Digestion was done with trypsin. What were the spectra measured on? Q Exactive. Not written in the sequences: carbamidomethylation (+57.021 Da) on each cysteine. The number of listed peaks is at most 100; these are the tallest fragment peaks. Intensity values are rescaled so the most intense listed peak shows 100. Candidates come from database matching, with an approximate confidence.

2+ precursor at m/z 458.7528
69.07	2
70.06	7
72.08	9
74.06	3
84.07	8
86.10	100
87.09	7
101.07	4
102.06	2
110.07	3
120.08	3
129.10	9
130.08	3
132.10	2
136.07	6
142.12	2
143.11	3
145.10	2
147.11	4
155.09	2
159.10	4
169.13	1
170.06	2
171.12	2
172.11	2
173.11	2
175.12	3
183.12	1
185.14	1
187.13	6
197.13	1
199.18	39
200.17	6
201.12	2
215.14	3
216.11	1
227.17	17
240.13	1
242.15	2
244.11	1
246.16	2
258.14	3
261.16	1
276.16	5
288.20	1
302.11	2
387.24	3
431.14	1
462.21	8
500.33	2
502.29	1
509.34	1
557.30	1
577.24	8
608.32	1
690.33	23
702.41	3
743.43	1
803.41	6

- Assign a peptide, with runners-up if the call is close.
  ILIDGEEK
How sure: 99%

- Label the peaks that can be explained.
  86.10	Imm-L/I
102.06	Imm-E
129.10	y(1)-18
130.08	y(1)-17
147.11	y(1)
199.18	a(2)
227.17	b(2)
276.16	y(2)
431.14	int(DGEE)
462.21	y(4)
577.24	y(5)
690.33	y(6)
803.41	y(7)

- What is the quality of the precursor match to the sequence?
  Using the theoretical m/z of 458.7529, one obtains an error of -0.3 ppm.

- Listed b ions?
  b2.